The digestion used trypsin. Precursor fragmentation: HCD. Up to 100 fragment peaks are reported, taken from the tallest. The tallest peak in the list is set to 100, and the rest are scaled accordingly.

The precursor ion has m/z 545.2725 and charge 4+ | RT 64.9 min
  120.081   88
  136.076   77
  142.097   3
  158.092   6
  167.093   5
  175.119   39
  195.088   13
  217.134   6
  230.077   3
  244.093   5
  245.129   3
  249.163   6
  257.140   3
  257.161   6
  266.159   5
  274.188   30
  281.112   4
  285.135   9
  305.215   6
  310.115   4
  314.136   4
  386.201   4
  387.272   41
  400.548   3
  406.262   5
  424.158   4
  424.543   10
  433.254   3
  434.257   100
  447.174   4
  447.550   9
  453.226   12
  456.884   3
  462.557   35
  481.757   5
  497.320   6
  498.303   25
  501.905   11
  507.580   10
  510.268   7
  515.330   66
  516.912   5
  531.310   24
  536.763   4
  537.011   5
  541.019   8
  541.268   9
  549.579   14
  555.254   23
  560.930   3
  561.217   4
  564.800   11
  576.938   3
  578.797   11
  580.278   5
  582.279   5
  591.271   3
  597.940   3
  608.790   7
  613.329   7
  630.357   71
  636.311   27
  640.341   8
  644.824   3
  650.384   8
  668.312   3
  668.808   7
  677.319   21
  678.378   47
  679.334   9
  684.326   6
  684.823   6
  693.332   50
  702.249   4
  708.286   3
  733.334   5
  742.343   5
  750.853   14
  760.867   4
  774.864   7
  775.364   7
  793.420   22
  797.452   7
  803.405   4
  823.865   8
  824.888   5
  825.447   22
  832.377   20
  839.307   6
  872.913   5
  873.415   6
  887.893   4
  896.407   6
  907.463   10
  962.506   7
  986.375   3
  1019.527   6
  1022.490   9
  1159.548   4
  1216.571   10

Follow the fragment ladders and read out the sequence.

The neutral mass calculated from the precursor m/z 545.2725 and charge 4+ is 2177.061 Da.

From the C-terminus, the y series, with water plus one proton (19.018) as its origin:
y1 175.119: +156.101 = R
y2 274.188: +99.069 = V
y3 387.272: +113.084 = L/I
y4 515.330: +128.058 = Q
y5 630.357: +115.027 = D
y6 793.420: +163.063 = Y
y7 907.463: +114.043 = N
y8 1022.490: +115.027 = D
y9 1159.548: +137.058 = H
y10 1216.571: +57.023 = G
Subtract the last y ion from the whole peptide (MH+): 961.50 = a stretch that the mass alone does not identify

The b series is read from the N-terminus and starts from a proton (1.007):
b1 434.257: +433.250 = E with the terminal +304.21
b2 531.310: +97.053 = P
b3 678.378: +147.068 = F
b4 825.447: +147.069 = F
b5 962.506: +137.059 = H
b6 1019.527: +57.021 = G

Answer: the peptide is [TMTpro]-EPFFHGHDNYDQLVR, with calculated mass 2177.061 Da. The masses do not tell L from I, so that choice is not read from the ladders.

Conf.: near certain
Assigned peaks: 434.257 -> b1; 120.081 -> immonium F; 136.076 -> immonium Y; 630.357 -> y5; 515.330 -> y4; 693.332 -> b9++; 678.378 -> b3; 387.272 -> y3; 175.119 -> y1; 462.557 -> b9+++; 274.188 -> y2; 636.311 -> b8++; 498.303 -> y4-NH3; 531.310 -> b2; 555.254 -> b11+++; 793.420 -> y6; 825.447 -> b4; 677.319 -> y11++; 832.377 -> b11++; 750.853 -> y12++; 195.088 -> int(HG); 578.797 -> b7++; 1216.571 -> y10; 907.463 -> y7; 424.543 -> b8+++; 541.268 -> precursor-NH3++++ 13C; 285.135 -> int(FH); 1022.490 -> y8; 650.384 -> a3; 541.019 -> precursor-NH3++++; 823.865 -> b11-NH3++; 608.790 -> y10++; 668.808 -> y11-NH3++; 775.364 -> b10++ 13C; 613.329 -> y5-NH3; 962.506 -> b5; 510.268 -> b6++; 797.452 -> a4; 774.864 -> b10++; 873.415 -> y14++ 13C; 684.823 -> b9-NH3++; 305.215 -> whole tag; 217.134 -> int(PF-CO); 896.407 -> b12++; 158.092 -> y1-NH3; 257.161 -> y2-NH3; 1019.527 -> b6; 497.320 -> y4-H2O; 684.326 -> b9-H2O++; 872.913 -> y14++; 406.262 -> a1; 244.093 -> int(DQ); 516.912 -> b10+++; 481.757 -> b5++; 582.279 -> y14+++; 167.093 -> int(HG-CO); 742.343 -> y12-NH3++; 580.278 -> y9++; 1159.548 -> y9; 386.201 -> b7+++; 424.158 -> int(GHDN); 310.115 -> int(GHD); 887.893 -> b12-NH3++; 447.174 -> int(HGHD); 257.140 -> int(FH-CO); 245.129 -> int(PF); 230.077 -> int(DN); 668.312 -> y11-H2O++; 597.940 -> b12+++